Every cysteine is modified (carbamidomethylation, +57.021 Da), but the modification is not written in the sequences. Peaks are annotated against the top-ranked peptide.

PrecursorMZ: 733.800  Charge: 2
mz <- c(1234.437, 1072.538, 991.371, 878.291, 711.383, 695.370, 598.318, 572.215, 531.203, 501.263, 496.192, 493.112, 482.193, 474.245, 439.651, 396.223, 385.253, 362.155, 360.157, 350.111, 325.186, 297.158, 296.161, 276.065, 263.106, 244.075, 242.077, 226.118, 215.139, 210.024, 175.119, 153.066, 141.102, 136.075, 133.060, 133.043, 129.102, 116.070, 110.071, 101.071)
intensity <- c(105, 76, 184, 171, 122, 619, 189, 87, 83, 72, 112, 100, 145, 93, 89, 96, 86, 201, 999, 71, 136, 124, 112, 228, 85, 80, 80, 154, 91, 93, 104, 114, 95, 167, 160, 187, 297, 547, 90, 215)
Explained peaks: y1 at 116.070; imm(C(cam)) at 133.043; y2 at 215.139; b2 at 276.065; b7²⁺ at 439.651; b4 at 493.112; b8²⁺ at 496.192; PCIC internal at 531.203; b7 at 878.291; b8 at 991.371; b10-H2O at 1234.437
Rank 1: DCGCKPCICTVP
Conf.: 0.99
PTMs: only the fixed ones | Elemental formula: C57H95N17O20S4 | Calculated mass: 1465.5822 Da | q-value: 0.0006 | Observed mass: 1465.585 Da | Peptide ends: one end was not made by the enzyme

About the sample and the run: Proteins were subjected to digestion with trypsin. The spectra come from Q Exactive, and fragmentation was by HCD.